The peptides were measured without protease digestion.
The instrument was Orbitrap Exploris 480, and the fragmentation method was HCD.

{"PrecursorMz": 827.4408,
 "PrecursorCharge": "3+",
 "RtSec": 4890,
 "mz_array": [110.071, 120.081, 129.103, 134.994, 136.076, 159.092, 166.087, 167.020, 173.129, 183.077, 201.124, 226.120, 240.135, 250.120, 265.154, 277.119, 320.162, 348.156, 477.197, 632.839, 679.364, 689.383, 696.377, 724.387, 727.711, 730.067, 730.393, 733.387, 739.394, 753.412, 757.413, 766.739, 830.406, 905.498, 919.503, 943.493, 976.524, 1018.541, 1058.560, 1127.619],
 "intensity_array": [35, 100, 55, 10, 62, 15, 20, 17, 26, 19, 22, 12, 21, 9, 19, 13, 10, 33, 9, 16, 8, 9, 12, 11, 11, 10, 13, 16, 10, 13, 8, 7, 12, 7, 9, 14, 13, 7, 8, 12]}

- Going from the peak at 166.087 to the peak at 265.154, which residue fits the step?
  Spacing 99.067 -> valine (V), residue mass 99.068.

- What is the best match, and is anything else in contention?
  (+42.01)-SAFEKPQIIAHIQKGFNYTVF
Probability: 99%

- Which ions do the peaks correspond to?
  110.071 → Imm-H
120.081 → Imm-F
136.076 → Imm-Y
166.087 → y1
173.129 → internal TV-CO
183.077 → b2-H2O
201.124 → internal TV
226.120 → internal PQ
265.154 → y2
277.119 → internal FE
320.162 → a3
348.156 → b3
477.197 → b4
632.839 → b11 2+
689.383 → b12 2+
753.412 → b13 2+
830.406 → b7
919.503 → b16 2+
943.493 → b8
976.524 → b17 2+
1058.560 → y18-NH3 2+
1127.619 → b10

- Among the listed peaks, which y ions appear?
  y1 and y2.

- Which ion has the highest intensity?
  m/z 120.081 corresponds to Imm-F, i.e. the immonium ion of phenylalanine.